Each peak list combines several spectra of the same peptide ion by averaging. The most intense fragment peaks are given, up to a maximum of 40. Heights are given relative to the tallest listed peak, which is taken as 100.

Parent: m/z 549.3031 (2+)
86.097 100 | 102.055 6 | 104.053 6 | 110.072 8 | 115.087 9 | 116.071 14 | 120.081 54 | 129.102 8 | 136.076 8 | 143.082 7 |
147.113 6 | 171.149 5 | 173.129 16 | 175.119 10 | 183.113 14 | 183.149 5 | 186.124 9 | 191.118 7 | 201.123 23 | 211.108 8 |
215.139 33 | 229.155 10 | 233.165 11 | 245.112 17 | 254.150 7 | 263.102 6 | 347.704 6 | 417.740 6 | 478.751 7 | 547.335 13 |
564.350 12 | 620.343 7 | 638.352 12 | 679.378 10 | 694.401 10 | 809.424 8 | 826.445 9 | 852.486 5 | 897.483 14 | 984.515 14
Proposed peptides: {"LSAFDYLIR": 0.99}
Elemental formula: C52H80N12O14
Theoretical neutral mass: 1096.5917 Da
Cleavages seen: 6 of 8
Source protein: Alkyl hydroperoxide reductase subunit F (ahpF, P35340)
Protein positions: 509-517
Matched peaks: 175.12 (y1), 564.35 (y4), 679.38 (y5), 826.45 (y6), 897.48 (y7), 984.52 (y8), 201.12 (b2), 809.42 (y6-17), 183.11 (b2-18), 254.15 (b3-18), 173.13 (a2), 263.10 (internal FD), 86.10 (immonium L/I), 120.08 (immonium F), 136.08 (immonium Y)

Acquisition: The sample material stems from Escherichia coli. Note that fragmentation was by HCD.